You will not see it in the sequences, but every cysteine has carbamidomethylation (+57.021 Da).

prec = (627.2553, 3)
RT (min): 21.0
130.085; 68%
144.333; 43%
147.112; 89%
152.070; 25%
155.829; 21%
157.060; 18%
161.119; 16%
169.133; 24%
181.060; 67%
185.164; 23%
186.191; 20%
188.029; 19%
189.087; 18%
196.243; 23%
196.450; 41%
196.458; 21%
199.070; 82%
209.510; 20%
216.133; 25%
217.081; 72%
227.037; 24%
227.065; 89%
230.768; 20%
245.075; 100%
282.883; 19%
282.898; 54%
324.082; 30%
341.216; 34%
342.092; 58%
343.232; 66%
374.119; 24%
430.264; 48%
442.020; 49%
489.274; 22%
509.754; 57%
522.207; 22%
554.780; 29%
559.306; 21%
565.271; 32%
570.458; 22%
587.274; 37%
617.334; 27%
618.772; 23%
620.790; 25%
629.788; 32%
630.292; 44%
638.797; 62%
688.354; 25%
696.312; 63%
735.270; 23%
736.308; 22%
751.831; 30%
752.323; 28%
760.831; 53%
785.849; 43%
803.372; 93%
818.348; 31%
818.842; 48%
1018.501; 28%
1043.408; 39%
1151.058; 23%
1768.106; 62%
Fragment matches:
- 147.112: y1 +K
- 343.232: y3 +PV
- 430.264: y4 +S
- 559.306: y5 +E
- 688.354: y6 +E
- 803.372: y7 +D
- 1018.501: y9 +SK
- 509.754: y9²⁺
- 638.797: y11²⁺ +EE
- 696.312: y12²⁺ +D
- 760.831: y13²⁺ +E
- 818.348: y14²⁺ +D
- 245.075: b2 +ED
- 130.085: y1-NH3
- 565.271: y10-H2O²⁺
- 629.788: y11-H2O²⁺
- 751.831: y13-H2O²⁺
- 752.323: y13-NH3²⁺
- 227.065: b2-H2O
- 342.092: b3-H2O
- 217.081: a2
- 216.133: internal-SK
- 374.119: internal-EDE
- 630.292: y11-H2O²⁺+i
Potential peptides:
* EDDEDEESKDEESPVK (0.99)
Monoisotopic mass: 1878.7491 Da
Precursor mass error: -2.6 ppm
Cleavages seen: 11 of 15
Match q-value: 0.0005
Species: Sparus aurata

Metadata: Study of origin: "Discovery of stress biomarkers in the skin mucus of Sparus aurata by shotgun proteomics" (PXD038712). The sample originates from Sparus aurata. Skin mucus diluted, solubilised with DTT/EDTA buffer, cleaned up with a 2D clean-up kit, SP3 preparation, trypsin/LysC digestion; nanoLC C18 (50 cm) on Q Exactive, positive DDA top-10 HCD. Experimental condition: material: skin mucus; treatment: hypoxia. Digest: trypsin. Which instrument? Q Exactive.